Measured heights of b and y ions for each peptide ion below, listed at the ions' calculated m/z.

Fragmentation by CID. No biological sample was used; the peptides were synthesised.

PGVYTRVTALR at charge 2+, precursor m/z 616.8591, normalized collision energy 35
175.119[70] y1
254.150[200] b3
280.182[40] y5^2+
288.203[50] y2
337.685[20] b6^2+
358.232[50] y6^2+
359.240[80] y3
387.219[40] b7^2+
417.213[80] b4
437.743[40] b8^2+
460.288[140] y4
473.261[80] b9^2+
490.288[100] y8^2+
518.261[70] b5
529.803[80] b10^2+
539.822[90] y9^2+
559.356[310] y5
568.333[120] y10^2+
674.362[160] b6
715.457[60] y6
773.430[80] b7
816.505[30] y7
874.478[80] b8
945.515[290] b9
979.568[30] y8
1058.599[999] b10
1135.658[20] y10

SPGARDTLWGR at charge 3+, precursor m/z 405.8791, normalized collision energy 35
185.092[60] b2
209.614[20] y3^2+
232.140[30] y2
292.643[10] b6^2+
343.167[30] b7^2+
399.709[150] b8^2+
418.220[180] y3
452.243[10] y7^2+
487.762[70] y8^2+
492.749[20] b9^2+
516.273[999] y9^2+
531.304[20] y4
564.799[80] y10^2+
632.352[10] y5
685.326[20] b7
798.410[20] b8

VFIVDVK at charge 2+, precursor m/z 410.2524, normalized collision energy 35
246.181[210] y2
247.144[450] b2
360.228[80] b3
361.208[40] y3
459.297[20] b4
460.277[150] y4
573.361[999] y5
574.324[420] b5
720.429[80] y6

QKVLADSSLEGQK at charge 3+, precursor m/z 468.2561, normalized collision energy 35
147.113[50] y1
270.679[50] b5^2+
287.663[250] y5^2+
328.192[200] b6^2+
331.179[200] y6^2+
332.193[699] y3
371.708[200] b7^2+
374.695[450] y7^2+
415.224[400] b8^2+
432.209[200] y8^2+
461.235[999] y4
524.269[50] y10^2+
536.288[300] b10^2+
540.350[100] b5
564.798[100] b11^2+
573.804[50] y11^2+
574.320[799] y5
628.828[350] b12^2+
637.851[250] y12^2+
655.377[150] b6
661.352[500] y6
742.409[100] b7
748.384[300] y7
829.441[100] b8
863.411[50] y8

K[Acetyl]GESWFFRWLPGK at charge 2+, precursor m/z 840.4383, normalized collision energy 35
301.187[330] y3
357.177[20] b3
414.271[30] y4
540.767[10] b8^2+
600.350[20] y5
630.288[20] b5
633.806[60] b9^2+
662.353[50] y10^2+
690.348[50] b10^2+
738.875[40] b11^2+
755.385[50] y12^2+
756.452[60] y6
767.385[40] b12^2+
777.357[50] b6
903.520[60] y7
1050.588[90] y8
1080.526[70] b8
1236.668[30] y9
1266.605[90] b9
1323.700[40] y10
1379.690[999] b10
1533.764[30] b12

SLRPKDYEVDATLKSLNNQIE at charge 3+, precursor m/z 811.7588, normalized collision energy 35
261.145[45] y2
357.224[75] b3
389.203[15] y3
495.256[30] b8^2+
503.246[30] y4
529.796[30] y9^2+
544.790[89] b9^2+
580.320[15] y10^2+
582.372[15] b5
602.304[179] b10^2+
615.838[30] y11^2+
617.289[89] y5
637.822[134] b11^2+
673.352[30] y12^2+
688.346[433] b12^2+
697.399[104] b6
722.886[75] y13^2+
730.373[75] y6
744.888[492] b13^2+
787.407[30] y14^2+
817.405[15] y7
852.452[60] b15^2+
860.462[45] b7
868.939[60] y15^2+
908.994[462] b16^2+
926.452[30] y16^2+
945.500[134] y8
966.015[343] b17^2+
989.505[45] b8
990.500[30] y17^2+
1023.037[239] b18^2+
1039.026[15] y18^2+
1058.584[45] y9
1087.066[999] b19^2+
1088.573[522] b9
1143.608[179] b20^2+
1159.632[45] y10
1173.619[15] y20^2+
1203.600[15] b10
1230.669[30] y11
1274.638[15] b11